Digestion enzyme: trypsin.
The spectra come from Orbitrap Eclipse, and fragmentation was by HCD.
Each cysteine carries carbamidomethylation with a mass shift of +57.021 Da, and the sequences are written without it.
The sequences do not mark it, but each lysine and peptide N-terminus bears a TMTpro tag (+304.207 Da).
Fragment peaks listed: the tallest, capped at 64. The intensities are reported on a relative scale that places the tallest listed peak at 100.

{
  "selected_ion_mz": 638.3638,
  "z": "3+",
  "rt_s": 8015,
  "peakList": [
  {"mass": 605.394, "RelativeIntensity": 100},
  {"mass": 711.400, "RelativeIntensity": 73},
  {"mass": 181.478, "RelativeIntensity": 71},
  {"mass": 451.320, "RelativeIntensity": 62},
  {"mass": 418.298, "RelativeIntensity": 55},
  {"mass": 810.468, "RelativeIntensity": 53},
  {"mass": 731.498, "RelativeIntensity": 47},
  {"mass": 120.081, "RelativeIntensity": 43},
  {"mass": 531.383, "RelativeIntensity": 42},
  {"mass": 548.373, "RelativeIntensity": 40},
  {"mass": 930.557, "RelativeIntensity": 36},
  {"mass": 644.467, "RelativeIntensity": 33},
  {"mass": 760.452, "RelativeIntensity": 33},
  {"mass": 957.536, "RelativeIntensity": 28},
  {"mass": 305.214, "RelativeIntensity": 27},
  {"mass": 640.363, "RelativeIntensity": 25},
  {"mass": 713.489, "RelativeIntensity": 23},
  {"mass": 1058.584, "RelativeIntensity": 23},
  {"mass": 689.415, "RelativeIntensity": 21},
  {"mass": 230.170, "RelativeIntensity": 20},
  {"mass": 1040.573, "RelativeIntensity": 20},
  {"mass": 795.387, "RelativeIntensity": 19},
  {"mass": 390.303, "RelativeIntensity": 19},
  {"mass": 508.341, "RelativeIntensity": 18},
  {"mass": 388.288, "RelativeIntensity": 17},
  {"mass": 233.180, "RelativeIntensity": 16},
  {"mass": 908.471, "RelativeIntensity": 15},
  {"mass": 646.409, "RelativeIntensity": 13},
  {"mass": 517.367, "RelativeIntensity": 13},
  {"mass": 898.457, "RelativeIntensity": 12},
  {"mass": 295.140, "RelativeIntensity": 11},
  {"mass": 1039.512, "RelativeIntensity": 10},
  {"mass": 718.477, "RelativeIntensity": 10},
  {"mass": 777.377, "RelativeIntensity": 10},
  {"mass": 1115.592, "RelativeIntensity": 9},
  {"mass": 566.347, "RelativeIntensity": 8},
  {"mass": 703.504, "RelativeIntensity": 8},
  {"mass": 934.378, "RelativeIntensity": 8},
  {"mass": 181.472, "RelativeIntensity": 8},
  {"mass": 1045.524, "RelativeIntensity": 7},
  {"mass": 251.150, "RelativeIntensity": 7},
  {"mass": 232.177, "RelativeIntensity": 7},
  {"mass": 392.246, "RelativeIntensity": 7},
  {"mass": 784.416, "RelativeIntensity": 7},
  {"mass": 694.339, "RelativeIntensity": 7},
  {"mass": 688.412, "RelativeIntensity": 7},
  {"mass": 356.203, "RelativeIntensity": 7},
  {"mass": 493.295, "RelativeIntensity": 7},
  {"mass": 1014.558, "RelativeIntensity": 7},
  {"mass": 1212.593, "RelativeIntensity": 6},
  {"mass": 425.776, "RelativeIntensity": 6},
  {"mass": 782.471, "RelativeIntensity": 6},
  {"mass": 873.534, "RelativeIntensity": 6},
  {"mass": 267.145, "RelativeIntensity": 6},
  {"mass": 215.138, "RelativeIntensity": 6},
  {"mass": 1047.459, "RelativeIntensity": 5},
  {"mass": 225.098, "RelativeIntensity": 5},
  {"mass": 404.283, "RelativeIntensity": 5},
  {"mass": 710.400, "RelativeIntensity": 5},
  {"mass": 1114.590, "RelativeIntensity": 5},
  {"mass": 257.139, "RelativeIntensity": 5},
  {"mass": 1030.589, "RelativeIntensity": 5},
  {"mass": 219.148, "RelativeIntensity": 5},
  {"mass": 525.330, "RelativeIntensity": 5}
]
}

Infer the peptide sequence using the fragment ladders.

Since the precursor at m/z 638.3638 has charge 3+, its neutral mass is 1912.070 Da.

The y ladder begins at 19.018 (water plus a proton) and is read from the C-terminus:
y1 451.320: +432.302 = K(+304.21)
y2 566.347: +115.027 = D
y ion 784.416: +218.069 = a gap (could be A + M(+15.99), or M + S, in either order)
y ion 898.457: +114.041 = N
y ion 1045.524: +147.067 = F
MH+ minus the last y ion: 867.55 = a gap (could be K(+304.21) + M, after taking off the terminal +304.21, in either order)

Series: b; read from: N-terminus; start: a proton (1.007):
b1 418.298: +417.291 = L/I with the terminal +304.21
b2 531.383: +113.085 = L/I
b3 644.467: +113.084 = L/I
b4 731.498: +87.031 = S

b 731.498 plus y 1045.524 differs from the neutral mass plus two protons by 137.06 = H

That gives LLLSHFN(218.069 Da)DK; these steps do not settle the rest. L = Leu or Ile.

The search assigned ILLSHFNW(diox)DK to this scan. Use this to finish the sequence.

Gap 218.069 -> W(diox) (218.069)
The peptide's calculated mass is 1912.070 Da.

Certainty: 90%
Fragment annotation: y1 = 451.320, y2 = 566.347, y3 = 784.416, y4 = 898.457, y5 = 1045.524, b1 = 418.298, b2 = 531.383, b3 = 644.467, b4 = 731.498, b4-H2O = 713.489, b5-H2O++ = 425.776, a1 = 390.303, a4 = 703.504, imm. F = 120.081, cleaved tag = 305.214